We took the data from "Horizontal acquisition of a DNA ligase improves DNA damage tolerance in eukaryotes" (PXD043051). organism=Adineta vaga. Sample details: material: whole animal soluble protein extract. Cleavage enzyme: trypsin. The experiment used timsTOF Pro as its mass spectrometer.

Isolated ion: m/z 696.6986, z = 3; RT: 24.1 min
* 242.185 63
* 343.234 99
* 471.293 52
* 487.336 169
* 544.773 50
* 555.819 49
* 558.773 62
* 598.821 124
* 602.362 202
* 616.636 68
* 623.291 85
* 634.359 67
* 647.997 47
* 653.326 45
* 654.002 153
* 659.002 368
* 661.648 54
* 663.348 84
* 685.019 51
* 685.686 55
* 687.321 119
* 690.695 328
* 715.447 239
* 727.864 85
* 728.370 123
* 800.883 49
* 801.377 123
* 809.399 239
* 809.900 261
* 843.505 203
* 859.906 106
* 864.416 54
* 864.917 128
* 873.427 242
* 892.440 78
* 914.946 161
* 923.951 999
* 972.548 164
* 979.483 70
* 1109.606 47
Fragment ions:
- y(4), 487.336
- y(5) +D, 602.362
- y(6) +I, 715.447
- y(7) +Q, 843.505
- y(8) +E, 972.548
- y(9) +H, 1109.606
- y(10)²⁺ +S, 598.821
- y(11)²⁺ +E, 663.348
- y(12)²⁺ +E, 727.864
- y(13)²⁺ +Y, 809.399
- y(14)²⁺ +Q, 873.427
- y(15)²⁺ +T, 923.951
- y(16)³⁺ +K, 659.002
- b(2) +LK, 242.185
- b(3) +T, 343.234
- b(4) +Q, 471.293
- b(5) +Y, 634.359
- b(7) +EE, 892.440
- b(8) +S, 979.483
- b(9)²⁺ +H, 558.773
- b(10)²⁺ +E, 623.291
- b(11)²⁺ +Q, 687.321
- b(13)²⁺ +ID, 801.377
- y(13)-NH3²⁺, 800.883
- y(14)-H2O²⁺, 864.416
- y(14)-NH3²⁺, 864.917
- y(15)-H2O²⁺, 914.946
- parent-H2O³⁺, 690.695
- y(12)²⁺ M+1, 728.370
- y(13)²⁺ M+1, 809.900
Candidates, best first:
* LKTQYEESHEQIDALRK (likely)